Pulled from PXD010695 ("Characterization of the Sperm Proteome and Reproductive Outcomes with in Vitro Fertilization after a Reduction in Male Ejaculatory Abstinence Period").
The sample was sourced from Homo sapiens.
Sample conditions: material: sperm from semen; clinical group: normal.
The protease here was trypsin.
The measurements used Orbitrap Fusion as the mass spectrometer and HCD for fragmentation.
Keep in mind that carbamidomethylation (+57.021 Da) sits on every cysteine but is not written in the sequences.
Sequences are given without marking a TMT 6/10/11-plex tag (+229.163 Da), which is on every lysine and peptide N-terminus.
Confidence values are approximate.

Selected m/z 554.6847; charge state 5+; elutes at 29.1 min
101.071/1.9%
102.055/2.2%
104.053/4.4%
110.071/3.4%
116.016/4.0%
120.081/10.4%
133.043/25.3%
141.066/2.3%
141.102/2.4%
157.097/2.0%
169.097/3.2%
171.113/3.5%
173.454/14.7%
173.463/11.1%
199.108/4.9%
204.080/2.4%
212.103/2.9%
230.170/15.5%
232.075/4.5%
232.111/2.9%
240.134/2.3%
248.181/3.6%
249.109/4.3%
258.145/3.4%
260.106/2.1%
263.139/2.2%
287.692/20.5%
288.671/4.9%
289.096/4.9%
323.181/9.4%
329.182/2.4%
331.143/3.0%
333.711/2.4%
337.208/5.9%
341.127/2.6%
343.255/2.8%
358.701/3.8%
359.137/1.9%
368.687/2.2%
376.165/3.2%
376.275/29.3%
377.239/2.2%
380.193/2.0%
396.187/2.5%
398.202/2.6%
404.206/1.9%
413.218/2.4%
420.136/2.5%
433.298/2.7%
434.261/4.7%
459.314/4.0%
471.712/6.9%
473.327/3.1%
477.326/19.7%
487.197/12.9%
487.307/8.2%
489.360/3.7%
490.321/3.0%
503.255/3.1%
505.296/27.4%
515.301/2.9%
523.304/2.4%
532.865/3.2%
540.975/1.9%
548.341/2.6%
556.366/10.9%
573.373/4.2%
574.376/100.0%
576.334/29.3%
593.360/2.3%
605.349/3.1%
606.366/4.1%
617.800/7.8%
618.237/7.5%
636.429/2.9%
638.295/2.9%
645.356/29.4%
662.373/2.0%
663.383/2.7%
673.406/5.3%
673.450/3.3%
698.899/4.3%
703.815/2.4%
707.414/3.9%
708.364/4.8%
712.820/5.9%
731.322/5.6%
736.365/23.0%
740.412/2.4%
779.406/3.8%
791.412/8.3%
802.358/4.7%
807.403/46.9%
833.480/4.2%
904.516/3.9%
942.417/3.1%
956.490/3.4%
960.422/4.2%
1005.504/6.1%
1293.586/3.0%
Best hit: FGAACAPTCQMLATGVACVPTK
Reliability: 0.99
Close rivals: none
PTMs: only the fixed ones | Bond coverage: 14 of 21 | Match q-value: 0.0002 | Protein: Mucin-6 (MUC6, Q6W4X9) | Residues: 781-802 | Order taken from the database: P7-T8, C9-Q10, M11-V16
Identified fragments: y(3) (574.376), b(6) (807.403), b(4) (576.334), y(1) (376.275), b(3) (505.296), immonium C(cam) (133.043), b(5) (736.365), y(3)^2 (287.692), y(2) (477.326), cleaved tag (230.170), internal-PTCQ (487.197), y(3)-18 (556.366), immonium F (120.081), internal-PTCQM (618.237), b(8) (1005.504), internal-PTCQML (731.322), internal-PT (199.108), internal-CQ (289.096), b(2) (434.261), internal-AC (232.075), immonium M (104.053), y(5) (833.480), y(2)-18 (459.314), y(6) (904.516), a(6) (779.406), internal-VA (171.113), internal-TGV (258.145), y(4) (673.450), internal-AP (169.097), b(10) (1293.586), internal-VAC (331.143), internal-QM-28 (232.111), a(4) (548.341), internal-PTC-18 (341.127), internal-CQM (420.136), internal-ATGV (329.182), internal-AP-28 (141.102), internal-AC-28 (204.080), internal-TGV-18 (240.134), b(1) (377.239), internal-QM (260.106), internal-GV (157.097), immonium Q (101.071), internal-PTC (359.137)